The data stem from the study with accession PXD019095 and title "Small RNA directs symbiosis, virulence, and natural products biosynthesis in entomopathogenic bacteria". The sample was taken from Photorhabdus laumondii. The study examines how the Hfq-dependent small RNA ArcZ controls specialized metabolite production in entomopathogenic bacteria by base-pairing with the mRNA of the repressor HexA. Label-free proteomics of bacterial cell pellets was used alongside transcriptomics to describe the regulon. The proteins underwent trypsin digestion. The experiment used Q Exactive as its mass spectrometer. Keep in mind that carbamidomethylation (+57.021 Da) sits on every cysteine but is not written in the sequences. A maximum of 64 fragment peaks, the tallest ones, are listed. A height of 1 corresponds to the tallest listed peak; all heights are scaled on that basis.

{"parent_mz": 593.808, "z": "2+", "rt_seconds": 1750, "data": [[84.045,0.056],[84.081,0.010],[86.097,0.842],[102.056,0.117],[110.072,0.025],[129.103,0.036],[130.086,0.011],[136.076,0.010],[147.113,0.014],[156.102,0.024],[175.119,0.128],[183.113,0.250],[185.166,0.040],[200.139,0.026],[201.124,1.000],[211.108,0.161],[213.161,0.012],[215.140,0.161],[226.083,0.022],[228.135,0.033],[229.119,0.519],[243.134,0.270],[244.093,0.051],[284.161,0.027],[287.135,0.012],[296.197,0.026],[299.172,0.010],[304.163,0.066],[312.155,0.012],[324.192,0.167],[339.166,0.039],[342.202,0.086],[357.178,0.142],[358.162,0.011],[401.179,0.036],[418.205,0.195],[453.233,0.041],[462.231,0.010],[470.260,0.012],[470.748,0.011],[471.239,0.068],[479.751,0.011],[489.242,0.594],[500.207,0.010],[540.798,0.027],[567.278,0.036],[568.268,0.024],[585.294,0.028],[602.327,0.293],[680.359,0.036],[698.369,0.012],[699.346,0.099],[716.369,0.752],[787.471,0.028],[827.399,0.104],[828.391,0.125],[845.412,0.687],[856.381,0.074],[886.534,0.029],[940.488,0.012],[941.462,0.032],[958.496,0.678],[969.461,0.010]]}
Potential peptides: {"EVLENLANER": "99%"}
Mods: none
Chemical formula: C49H83N15O19
Bond coverage: 8 of 9
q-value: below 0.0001
Fragment assignments:
| m/z | ion |
|---|---|
| 175.119 | y1+ |
| 304.163 | y2+ |
| 418.205 | y3+ |
| 489.242 | y4+ |
| 602.327 | y5+ |
| 716.369 | y6+ |
| 845.412 | y7+ |
| 958.496 | y8+ |
| 479.751 | y8++ |
| 229.119 | b2+ |
| 342.202 | b3+ |
| 585.294 | b5+ |
| 698.369 | b6+ |
| 287.135 | y2-NH3+ |
| 401.179 | y3-NH3+ |
| 699.346 | y6-NH3+ |
| 827.399 | y7-H2O+ |
| 828.391 | y7-NH3+ |
| 940.488 | y8-H2O+ |
| 941.462 | y8-NH3+ |
| 470.748 | y8-H2O++ |
| 211.108 | b2-H2O+ |
| 324.192 | b3-H2O+ |
| 453.233 | b4-H2O+ |
| 567.278 | b5-H2O+ |
| 568.268 | b5-NH3+ |
| 680.359 | b6-H2O+ |
| 102.056 | a1+ |
| 201.124 | a2+ |
| 185.166 | internal VL-CO |
| 200.139 | internal NL-CO |
| 213.161 | internal VL |
| 215.140 | internal LE-CO |
| 226.083 | internal EN-H2O |
| 228.135 | internal NL |
| 243.134 | internal LE |
| 244.093 | internal EN |
| 299.172 | internal NLA |
| 339.166 | internal LEN-H2O |
| 357.178 | internal LEN |
| 470.260 | internal LENL |
| 84.045 | imm E-H2O |
| 86.097 | imm L/I |